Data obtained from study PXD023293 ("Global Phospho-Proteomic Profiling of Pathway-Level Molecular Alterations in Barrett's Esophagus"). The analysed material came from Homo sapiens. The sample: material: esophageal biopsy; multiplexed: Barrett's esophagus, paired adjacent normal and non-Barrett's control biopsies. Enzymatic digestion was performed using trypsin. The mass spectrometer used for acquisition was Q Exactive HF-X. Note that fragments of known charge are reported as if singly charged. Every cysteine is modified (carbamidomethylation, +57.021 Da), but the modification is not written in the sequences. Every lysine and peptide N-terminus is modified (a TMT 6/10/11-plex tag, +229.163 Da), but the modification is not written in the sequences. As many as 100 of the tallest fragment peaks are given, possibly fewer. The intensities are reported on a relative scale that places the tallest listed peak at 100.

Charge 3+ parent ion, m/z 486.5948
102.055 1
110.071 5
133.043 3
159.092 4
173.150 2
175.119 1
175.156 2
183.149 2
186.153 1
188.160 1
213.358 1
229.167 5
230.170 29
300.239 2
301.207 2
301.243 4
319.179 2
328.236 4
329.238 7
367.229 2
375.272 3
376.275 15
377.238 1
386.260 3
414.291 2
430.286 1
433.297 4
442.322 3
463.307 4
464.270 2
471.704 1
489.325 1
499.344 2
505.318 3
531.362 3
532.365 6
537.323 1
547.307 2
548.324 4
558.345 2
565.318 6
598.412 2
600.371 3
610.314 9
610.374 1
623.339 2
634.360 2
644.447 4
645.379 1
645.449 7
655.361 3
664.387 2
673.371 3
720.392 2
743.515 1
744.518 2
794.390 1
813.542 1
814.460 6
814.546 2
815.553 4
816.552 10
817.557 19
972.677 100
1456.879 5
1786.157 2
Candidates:
- FSTVCEEK (0.90)
PTMs: only the fixed ones; Formula: C58[13C]8H106N12[15N]2O20S; Mass error: -0.8 ppm; Explained intensity: 20%; Bonds covered: 7 of 7; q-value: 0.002; Protein's organism: Homo sapiens; Neutral mass: 1456.763 Da
Assignments:
- whole tag, 230.170
- y1+, 376.275
- b3+, 565.318
- y2+, 505.318
- imm(C(cam)), 133.043
- y3+, 634.360
- b3-H2O+, 547.307
- b2+, 464.270
- b4+, 664.387
- y4+, 794.390
- imm(E), 102.055
- a3+, 537.323
- b1+, 377.238